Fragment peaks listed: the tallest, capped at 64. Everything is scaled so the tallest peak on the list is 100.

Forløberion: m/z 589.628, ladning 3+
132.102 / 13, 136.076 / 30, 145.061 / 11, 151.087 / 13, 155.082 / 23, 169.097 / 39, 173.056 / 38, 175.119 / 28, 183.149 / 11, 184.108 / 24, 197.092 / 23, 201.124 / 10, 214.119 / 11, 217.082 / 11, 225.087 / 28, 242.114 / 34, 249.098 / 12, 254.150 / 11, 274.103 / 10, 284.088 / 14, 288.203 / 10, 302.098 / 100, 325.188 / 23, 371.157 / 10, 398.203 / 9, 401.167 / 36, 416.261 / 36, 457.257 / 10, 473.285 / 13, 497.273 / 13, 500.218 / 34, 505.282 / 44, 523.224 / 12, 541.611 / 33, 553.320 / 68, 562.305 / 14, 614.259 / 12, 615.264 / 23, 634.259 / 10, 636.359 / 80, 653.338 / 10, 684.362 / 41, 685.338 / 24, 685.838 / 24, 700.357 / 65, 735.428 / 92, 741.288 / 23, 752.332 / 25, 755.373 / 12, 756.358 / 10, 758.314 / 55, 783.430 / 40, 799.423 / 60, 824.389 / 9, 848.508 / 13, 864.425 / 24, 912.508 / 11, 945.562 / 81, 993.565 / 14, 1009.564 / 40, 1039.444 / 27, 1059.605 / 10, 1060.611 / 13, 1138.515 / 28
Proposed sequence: (cam)-SPGVMDNPLVM(ox)HQLR
Confidence: 55%
Could also be: (cam)-SPGVMDNP(ox)LVMHQLR, probability 5%
Peak labels (top candidate): 145.06 -> b1 | 175.12 -> y1 | 214.12 -> a2 | 242.11 -> b2 | 254.15 -> internal PGV | 288.20 -> y2 | 325.19 -> internal NPL | 398.20 -> b4 | 416.26 -> y3 | 473.29 -> y8-CH4SO++ | 500.22 -> internal PGVMD | 505.28 -> y8++ | 541.61 -> y14+++ | 553.32 -> y4 | 562.31 -> y9++ | 614.26 -> internal PGVMDN | 636.36 -> y5-CH4SO | 653.34 -> y11-CH4SO++ | 685.34 -> y11++ | 685.84 -> y11++ iso1 | 700.36 -> y5 | 735.43 -> y6-CH4SO | 741.29 -> b7-NH3 | 758.31 -> b7 | 799.42 -> y6 | 848.51 -> y7-CH4SO | 912.51 -> y7 | 945.56 -> y8-CH4SO | 1009.56 -> y8 | 1059.61 -> y9-CH4SO | 1060.61 -> y9-CH4SO iso1

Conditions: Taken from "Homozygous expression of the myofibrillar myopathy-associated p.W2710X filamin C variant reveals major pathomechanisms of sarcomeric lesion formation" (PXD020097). Sample organism: Mus musculus. Sample details: material: soleus muscle fiber sarcoplasm, laser-microdissected; extract: tryptic digest. The protein sample was treated with trypsin for digestion. Run on Q Exactive.